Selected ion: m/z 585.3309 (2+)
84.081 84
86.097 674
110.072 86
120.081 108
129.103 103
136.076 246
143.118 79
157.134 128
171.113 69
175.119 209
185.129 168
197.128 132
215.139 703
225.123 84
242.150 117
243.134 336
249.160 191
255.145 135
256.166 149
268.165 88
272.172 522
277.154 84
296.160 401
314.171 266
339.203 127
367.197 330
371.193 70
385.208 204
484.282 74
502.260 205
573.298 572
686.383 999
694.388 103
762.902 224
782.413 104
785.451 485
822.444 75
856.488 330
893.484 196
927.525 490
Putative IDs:
#1 ELAAVLATEPR	0.99
Modifications: none; Formula: C51H88N14O17; Monoisotopic mass: 1168.6452 Da; Bonds covered: 8 of 10; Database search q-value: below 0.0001; Protein's organism: Paracoccus denitrificans; Neutral mass: 1168.647 Da; Residues the ladder does not order: E1-L2, T8-E9
Fragment ions:
84.081 84 ?
86.097 674 immonium L/I
110.072 86 ?
120.081 108 ?
129.103 103 ?
136.076 246 ?
143.118 79 internal-AV-28
157.134 128 internal-LA-28
171.113 69 internal-AV
175.119 209 y1
185.129 168 internal-LA
197.128 132 ?
215.139 703 a2
225.123 84 b2-18
242.150 117 internal-AAV
243.134 336 b2
249.160 191 ?
255.145 135 y2-17
256.166 149 internal-LAA
268.165 88 ?
272.172 522 y2
277.154 84 ?
296.160 401 b3-18
314.171 266 b3
339.203 127 ?
367.197 330 b4-18
371.193 70 ?
385.208 204 b4
484.282 74 b5
502.260 205 y4
573.298 572 y5
686.383 999 y6
694.388 103 ?
762.902 224 ?
782.413 104 ?
785.451 485 y7
822.444 75 ?
856.488 330 y8
893.484 196 ?
927.525 490 y9

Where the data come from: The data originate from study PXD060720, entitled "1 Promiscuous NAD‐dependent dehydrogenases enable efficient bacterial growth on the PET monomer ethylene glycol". The sample under study is from Paracoccus denitrificans SD1. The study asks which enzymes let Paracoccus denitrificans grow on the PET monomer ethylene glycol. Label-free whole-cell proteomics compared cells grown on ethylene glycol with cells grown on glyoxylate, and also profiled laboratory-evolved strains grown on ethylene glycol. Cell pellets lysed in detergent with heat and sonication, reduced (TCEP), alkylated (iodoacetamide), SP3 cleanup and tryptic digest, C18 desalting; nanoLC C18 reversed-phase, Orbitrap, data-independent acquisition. Recorded for this sample: material: cells. The peptides come from proteins digested with trypsin. Spectra were recorded on Orbitrap Exploris 480 using HCD fragmentation.